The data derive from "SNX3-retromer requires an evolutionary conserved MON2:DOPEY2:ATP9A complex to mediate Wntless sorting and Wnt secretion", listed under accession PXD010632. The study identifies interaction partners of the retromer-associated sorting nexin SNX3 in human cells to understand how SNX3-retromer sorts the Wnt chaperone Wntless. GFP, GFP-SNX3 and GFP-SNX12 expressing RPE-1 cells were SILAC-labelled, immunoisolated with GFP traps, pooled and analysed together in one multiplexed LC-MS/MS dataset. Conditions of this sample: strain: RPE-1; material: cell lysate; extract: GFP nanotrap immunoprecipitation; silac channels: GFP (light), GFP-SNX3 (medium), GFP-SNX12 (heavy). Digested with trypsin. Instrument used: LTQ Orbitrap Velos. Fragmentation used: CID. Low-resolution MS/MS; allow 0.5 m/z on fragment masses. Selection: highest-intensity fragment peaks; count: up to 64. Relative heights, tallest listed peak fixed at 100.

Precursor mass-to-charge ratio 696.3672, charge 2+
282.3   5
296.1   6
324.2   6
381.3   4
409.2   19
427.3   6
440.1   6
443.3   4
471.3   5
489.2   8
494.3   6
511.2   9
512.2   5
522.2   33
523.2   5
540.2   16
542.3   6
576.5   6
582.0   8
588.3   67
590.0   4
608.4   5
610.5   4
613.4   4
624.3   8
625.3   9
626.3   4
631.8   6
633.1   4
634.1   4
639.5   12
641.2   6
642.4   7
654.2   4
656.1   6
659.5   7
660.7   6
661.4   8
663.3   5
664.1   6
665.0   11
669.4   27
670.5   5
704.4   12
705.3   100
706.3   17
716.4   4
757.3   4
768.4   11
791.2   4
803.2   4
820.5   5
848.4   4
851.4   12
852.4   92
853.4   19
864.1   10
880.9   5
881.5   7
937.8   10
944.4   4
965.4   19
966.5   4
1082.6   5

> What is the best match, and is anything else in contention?
  ESPLLFPYYPR(+10.01) - high, 99%

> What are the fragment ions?
282.3 is y2 | 296.1 is b3-H2O | 409.2 is b4-H2O | 522.2 is b5-H2O | 523.2 is b5-H2O 13C | 540.2 is b5 | 588.3 is y9(2+) | 608.4 is y4 | 669.4 is b6-H2O | 670.5 is b6-H2O 13C | 705.3 is y5 | 706.3 is y5 13C | 852.4 is y6 | 853.4 is y6 13C | 965.4 is y7 | 966.5 is y7 13C

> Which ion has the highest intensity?
That's y5 at m/z 705.3, in other words the last 5 residues (PYYPR), charge 1+.

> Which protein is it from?
Anaphase-promoting complex subunit 4 (ANAPC4, Q9UJX5), residues 509 to 519.

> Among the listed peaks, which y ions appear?
y2, y4, y5, y6, y7 and y9.

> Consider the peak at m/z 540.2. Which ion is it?
m/z 540.2 is labelled b5, which refers to the first 5 residues (ESPLL), charge 1+.